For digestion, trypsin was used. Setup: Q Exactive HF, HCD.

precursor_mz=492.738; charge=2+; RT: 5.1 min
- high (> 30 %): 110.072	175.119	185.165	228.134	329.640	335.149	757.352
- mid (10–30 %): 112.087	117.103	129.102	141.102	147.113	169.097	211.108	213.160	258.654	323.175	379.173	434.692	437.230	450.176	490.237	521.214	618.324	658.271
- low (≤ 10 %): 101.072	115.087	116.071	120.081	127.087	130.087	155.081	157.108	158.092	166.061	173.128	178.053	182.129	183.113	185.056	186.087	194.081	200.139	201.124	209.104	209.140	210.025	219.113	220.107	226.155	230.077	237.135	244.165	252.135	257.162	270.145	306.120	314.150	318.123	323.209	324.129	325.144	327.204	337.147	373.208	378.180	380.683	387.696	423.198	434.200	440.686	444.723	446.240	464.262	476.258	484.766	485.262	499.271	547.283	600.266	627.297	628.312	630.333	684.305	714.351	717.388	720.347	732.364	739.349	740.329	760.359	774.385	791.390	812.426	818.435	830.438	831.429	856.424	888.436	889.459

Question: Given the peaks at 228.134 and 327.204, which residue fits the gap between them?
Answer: The residue mass of valine (V) is 99.068, which matches the gap of 99.070.

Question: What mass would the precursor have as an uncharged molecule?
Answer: A neutral mass of 983.461 Da follows from (m/z − 1.00728) × 2.

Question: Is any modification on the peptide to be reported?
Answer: Yep: deamidation on N6 and carbamidomethylation on C7.

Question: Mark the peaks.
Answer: y1 175.119 | y2 335.149 | y3 450.176 | y4 521.214 | y5 658.271 | y5(2+) 329.640 | y6(2+) 379.173 | b2 228.134 | b3 327.204 | b4 464.262 | y1-H2O 157.108 | y1-NH3 158.092 | y2-NH3 318.123 | y7-NH3(2+) 434.692 | b2-NH3 211.108 | a2 200.139 | internal HA 209.104 | internal VH-CO 209.140 | internal VH 237.135 | internal HAN[Deamidated] 324.129 | internal VHAN[Deamidated] 423.198 | imm Q 101.072 | imm H 110.072 | imm R-NH3 112.087

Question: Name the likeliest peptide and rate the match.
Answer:
1. VQVHAN[Deamidated]C[Carbamidomethyl]R, probability 0.99

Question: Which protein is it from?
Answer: Cilia- and flagella-associated protein 20 (CFAP20, A8IU92), residues 154 to 161.

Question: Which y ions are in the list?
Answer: y1, y2, y3, y4, y5 and y6.

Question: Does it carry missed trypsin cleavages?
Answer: Count: 0.